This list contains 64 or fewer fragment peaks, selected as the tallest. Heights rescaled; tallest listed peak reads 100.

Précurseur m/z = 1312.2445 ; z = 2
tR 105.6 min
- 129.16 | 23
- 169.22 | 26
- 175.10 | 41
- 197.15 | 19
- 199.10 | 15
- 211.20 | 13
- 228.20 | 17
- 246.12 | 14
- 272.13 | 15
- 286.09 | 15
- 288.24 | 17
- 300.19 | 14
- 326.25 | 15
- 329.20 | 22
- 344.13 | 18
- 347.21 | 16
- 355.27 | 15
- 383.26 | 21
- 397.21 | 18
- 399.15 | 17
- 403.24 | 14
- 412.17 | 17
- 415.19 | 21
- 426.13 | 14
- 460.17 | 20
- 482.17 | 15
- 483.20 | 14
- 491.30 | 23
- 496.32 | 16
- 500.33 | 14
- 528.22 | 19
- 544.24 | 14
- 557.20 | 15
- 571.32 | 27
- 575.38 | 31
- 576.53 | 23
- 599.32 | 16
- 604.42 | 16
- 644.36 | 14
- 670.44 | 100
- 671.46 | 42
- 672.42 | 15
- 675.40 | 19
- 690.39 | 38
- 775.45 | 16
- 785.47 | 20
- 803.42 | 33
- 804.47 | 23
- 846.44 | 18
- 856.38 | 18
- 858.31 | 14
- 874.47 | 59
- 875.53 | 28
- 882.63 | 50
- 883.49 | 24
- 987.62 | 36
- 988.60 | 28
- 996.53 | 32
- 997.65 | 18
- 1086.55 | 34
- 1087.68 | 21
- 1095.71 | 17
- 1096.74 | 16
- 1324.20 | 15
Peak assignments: y1 at 175.10, y2 at 288.24, b3-H2O at 329.20, b3 at 347.21, y3-H2O at 383.26, b4 at 460.17, y4-H2O at 496.32, b5-H2O at 557.20, y5 at 571.32, b5 at 575.38, y6 at 670.44, y6 13C at 671.46, b6 at 690.39, a7 at 775.45, y7 or b7-H2O at 785.47, b7 at 803.42, a8 at 846.44, b8-H2O at 856.38, b8 at 874.47, b8 13C at 875.53, y8 at 882.63, y8 13C at 883.49, b9 at 987.62, b9 13C at 988.60, y9 at 996.53, y9 13C at 997.65, b10 at 1086.55, b10 13C at 1087.68, y10 at 1095.71
Shortlist: {"KAFLDDLAIVTGGQVVNPDVGLLLR": 0.99}
Elemental formula: C119H199N31O35 | Calculated mass: 2622.4745 Da | Precursor mass error: -0.0 ppm | Backbone bonds with an ion: 15 of 24 | Taxon: Mycolicibacterium smegmatis | Neutral mass: 2622.474 Da | Order not shown by the fragments: K1-F3, T11-V15, P18-D19, G21-L23

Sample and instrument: The sample originates from Mycolicibacterium smegmatis. Recorded for this sample: material: whole cells; medium: Middlebrook 7H9; time: mid-exponential phase (OD600 0.8); genotype: wild type. The proteins were cleaved with trypsin. Analysis was carried out on Orbitrap Fusion. Fragment tolerance: 0.5 m/z.